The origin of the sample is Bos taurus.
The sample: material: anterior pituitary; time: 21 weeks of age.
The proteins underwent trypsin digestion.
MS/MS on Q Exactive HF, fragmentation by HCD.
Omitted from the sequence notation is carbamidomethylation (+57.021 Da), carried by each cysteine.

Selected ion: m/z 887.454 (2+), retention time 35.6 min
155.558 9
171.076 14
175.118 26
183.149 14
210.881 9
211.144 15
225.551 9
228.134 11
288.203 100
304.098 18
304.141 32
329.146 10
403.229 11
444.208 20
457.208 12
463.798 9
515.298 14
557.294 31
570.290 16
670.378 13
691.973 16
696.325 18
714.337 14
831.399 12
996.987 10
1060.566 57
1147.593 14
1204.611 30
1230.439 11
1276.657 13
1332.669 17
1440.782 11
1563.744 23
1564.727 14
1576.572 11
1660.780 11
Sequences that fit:
#1 LPSGSGAGSPTTASTVDIR [fairly high, 90%]
Molecular formula: C73H124N22O29; Calculated monoisotopic mass: 1772.8905 Da; Matched intensity: 54%; Bond coverage: 8 of 18; Protein: AHNAK nucleoprotein (AHNAK, A0A3Q1NE82); Taxon: Bos taurus; Precursor neutral mass: 1772.893 Da; Residues the ladder does not order: L1-P2, S3-S5, G6-A7, P10-V16
Interpreted peaks:
175.118,y1 +R
288.203,y2 +I
403.229,y3 +D
1060.566,y10
1147.593,y11 +S
1204.611,y12 +G
1332.669,y14 +GA
1563.744,y17 +SGS
211.144,b2 +LP
570.290,b7
714.337,b9 +GS
696.325,b9-H2O
183.149,a2
329.146,int PSGS